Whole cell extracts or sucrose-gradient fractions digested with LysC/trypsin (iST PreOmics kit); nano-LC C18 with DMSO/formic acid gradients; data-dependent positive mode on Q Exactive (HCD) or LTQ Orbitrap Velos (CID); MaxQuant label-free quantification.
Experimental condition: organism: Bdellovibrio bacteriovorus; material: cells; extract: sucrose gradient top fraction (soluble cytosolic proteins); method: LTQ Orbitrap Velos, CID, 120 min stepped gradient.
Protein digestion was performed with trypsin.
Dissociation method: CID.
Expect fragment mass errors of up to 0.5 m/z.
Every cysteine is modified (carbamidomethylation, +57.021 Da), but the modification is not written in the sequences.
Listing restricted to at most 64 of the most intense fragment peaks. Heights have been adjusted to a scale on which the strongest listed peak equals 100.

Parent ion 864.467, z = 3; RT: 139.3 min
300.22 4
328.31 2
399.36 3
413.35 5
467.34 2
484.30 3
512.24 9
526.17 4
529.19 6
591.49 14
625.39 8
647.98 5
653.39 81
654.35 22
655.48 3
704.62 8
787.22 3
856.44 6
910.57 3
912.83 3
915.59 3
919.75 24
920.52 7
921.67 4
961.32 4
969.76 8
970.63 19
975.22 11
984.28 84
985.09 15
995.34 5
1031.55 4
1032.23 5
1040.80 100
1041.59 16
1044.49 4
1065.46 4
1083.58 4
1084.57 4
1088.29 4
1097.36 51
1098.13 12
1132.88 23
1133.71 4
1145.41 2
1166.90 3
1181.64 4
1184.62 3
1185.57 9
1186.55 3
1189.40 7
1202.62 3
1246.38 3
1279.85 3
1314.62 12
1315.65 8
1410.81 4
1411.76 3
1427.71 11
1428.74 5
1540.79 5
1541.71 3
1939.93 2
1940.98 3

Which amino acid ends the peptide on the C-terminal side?
Arginine, R.

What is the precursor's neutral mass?
Neutral mass: 2590.379 Da; formula: (m/z − 1.00728) × 3.

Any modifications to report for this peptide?
The answer is no.

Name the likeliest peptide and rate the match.
VDLALLEDTLTLIHEFDPPGVGAR
Probability: 99%
Lower-ranked matches: none found

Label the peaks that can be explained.
300.22 = a3, 328.31 = b3, 399.36 = b4, 484.30 = a5, 512.24 = b5, 591.49 = y11 2+, 625.39 = b6, 647.98 = y12 2+, 653.39 = y7, 654.35 = y7 13C, 704.62 = y13 2+, 910.57 = y17-H2O 2+, 912.83 = b16 2+, 915.59 = y9, 919.75 = y17 2+, 975.22 = y18-H2O 2+, 984.28 = y18 2+, 1031.55 = y19-H2O 2+, 1040.80 = y19 2+, 1044.49 = y10, 1083.58 = b10, 1084.57 = b10 13C, 1097.36 = y20 2+, 1132.88 = y21 2+, 1145.41 = b21 2+, 1181.64 = y11, 1184.62 = b11, 1189.40 = y22 2+, 1410.81 = b13, 1411.76 = b13 13C

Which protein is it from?
RNA polymerase sigma-54 factor (B9G79_14300, A0A1Z3NAZ2, Bdellovibrio bacteriovorus), residues 174 to 197.

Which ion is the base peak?
m/z 1040.80 represents y19 2+, namely the last 19 residues (LEDTLTLIHEFDPPGVGAR), charge 2+.